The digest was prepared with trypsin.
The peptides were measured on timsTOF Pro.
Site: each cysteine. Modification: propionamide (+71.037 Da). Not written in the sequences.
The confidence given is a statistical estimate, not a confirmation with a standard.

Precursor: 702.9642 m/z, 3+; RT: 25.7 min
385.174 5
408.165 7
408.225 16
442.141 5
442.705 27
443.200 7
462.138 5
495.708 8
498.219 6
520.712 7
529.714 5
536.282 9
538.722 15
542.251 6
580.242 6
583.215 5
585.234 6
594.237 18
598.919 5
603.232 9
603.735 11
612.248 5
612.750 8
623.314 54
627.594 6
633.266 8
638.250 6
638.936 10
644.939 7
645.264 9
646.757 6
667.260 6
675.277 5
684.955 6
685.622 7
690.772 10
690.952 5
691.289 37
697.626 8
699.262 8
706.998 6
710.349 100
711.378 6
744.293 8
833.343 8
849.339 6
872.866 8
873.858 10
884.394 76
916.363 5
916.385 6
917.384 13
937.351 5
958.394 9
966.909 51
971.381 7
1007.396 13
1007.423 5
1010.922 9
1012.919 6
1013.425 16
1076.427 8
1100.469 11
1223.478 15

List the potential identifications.
SSTSSDHFSASECSSQGGFK [very high, 99%]

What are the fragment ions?
408.23: y4; 442.71: y8^2; 498.22: y9-H2O^2; 536.28: y5; 538.72: b11-H2O^2; 603.23: b12-H2O^2; 603.74: b12-H2O^2 M+1; 612.25: b12^2; 623.31: y6; 644.94: y18^3; 699.26: b13^2; 710.35: y7; 849.34: b8; 872.87: y16^2; 884.39: y8; 916.39: y17^2; 958.39: y18-NH3^2; 966.91: y18^2; 1007.40: b10; 1013.43: y9; 1076.43: b11-H2O; 1100.47: y10; 1223.48: b12